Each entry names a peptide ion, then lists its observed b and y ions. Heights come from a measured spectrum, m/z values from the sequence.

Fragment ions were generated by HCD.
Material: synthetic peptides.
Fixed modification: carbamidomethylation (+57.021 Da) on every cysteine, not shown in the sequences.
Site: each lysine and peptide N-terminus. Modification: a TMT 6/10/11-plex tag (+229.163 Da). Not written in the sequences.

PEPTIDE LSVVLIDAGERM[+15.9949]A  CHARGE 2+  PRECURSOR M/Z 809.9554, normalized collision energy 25
237.0903	3	y2
343.2543	28	b1
393.1915	11	y3
430.2863	11	b2
529.3547	20	b3
579.2555	4	y5
628.4232	20	b4
650.2927	100	y6
691.9139	23	b11^2
741.5072	19	b5
765.3196	8	y7
854.5912	15	b6
969.6182	86	b7
991.4877	11	y9
1090.5562	10	y10
1189.6245	4	y11
1226.7194	8	b10
1276.6566	16	y12

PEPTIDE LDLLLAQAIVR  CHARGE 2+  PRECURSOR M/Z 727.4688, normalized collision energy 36
175.1190	54	y1
274.1874	8	y2
343.2543	31	b1
387.2714	4	y3
458.2812	100	b2
571.3653	35	b3
586.3671	9	y5
657.4042	24	y6
684.4493	59	b4
770.4883	27	y7
797.5334	42	b5
868.5705	25	b6
883.5724	24	y8
996.6564	64	y9
1067.6663	22	b8
1111.6833	27	y10
1180.7502	7	b9
1279.8187	4	b10

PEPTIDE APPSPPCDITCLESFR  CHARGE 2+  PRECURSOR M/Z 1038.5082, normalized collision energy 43
175.1190	39	y1
301.2073	100	b1
322.1874	9	y2
398.2601	21	b2
409.2194	41	y3
538.2620	9	y4
582.3448	22	b4
651.3461	11	y5
699.3130	11	y11^2
747.8394	21	y12^2
811.3767	16	y6
912.4244	22	y7
1025.5084	40	y8
1051.5081	4	b8
1140.5354	12	y9
1300.5660	11	y10
1397.6188	16	y11
1494.6715	7	y12
1581.7036	3	y13
1678.7563	2	y14
1775.8091	2	y15

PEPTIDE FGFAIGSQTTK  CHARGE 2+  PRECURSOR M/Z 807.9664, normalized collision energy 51
376.2757	20	y1
377.2386	59	b1
434.2601	100	b2
477.3234	10	y2
578.3711	5	y3
581.3285	75	b3
652.3656	32	b4
765.4497	4	b5
822.4711	4	b6
850.4832	1	y6
909.5032	1	b7

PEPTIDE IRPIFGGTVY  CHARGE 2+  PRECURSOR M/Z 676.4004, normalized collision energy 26
182.0812	7	y1
281.1496	6	y2
343.2543	2	b1
428.7840	2	b5^2
457.2947	1	b6^2
485.8054	2	b7^2
499.3554	3	b2
536.3292	30	b8^2
585.8635	100	b9^2
709.4922	2	b4
853.4454	2	y8
856.5606	3	b5
913.5821	2	b6
970.6036	4	b7
1009.5466	4	y9
1071.6512	17	b8
1170.7196	10	b9

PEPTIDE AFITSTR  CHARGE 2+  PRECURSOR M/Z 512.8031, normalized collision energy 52
175.1190	72	y1
276.1666	10	y2
301.2073	100	b1
363.1987	8	y3
448.2757	94	b2
464.2463	5	y4
561.3598	16	b3
577.3304	3	y5
662.4075	3	b4
724.3988	2	y6

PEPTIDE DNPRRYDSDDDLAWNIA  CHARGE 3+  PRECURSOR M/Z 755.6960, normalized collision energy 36
159.0946	100	imm(W)
203.1390	12	y2
345.1971	24	b1
434.7512	4	b5^2
459.2401	7	b2
573.7963	52	b7^2
574.2984	26	y5
674.8258	47	b9^2
732.3392	46	b10^2
789.8527	97	b11^2
846.3948	40	b12^2
881.9133	80	b13^2
960.9454	20	y16^2
974.9530	13	b14^2
1031.9745	36	b15^2
1032.4633	43	y9

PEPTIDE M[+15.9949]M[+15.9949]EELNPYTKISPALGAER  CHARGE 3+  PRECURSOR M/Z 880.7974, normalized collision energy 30
175.1190	86	y1
377.2056	14	b1
432.2201	14	y4
635.8876	29	y10^2
686.4115	29	y11^2
713.3940	57	y7
800.4261	100	y8
816.4695	100	y13^2
864.4410	29	b10^2
873.4910	29	y14^2
913.5101	43	y9
920.9831	29	b11^2
930.0330	29	y15^2
964.4991	14	b12^2
994.5543	29	y16^2
1009.4532	43	b6
1059.0757	14	y17^2
1133.5968	14	b16^2
1233.6367	14	b18^2
1270.7681	14	y10
1371.8157	29	y11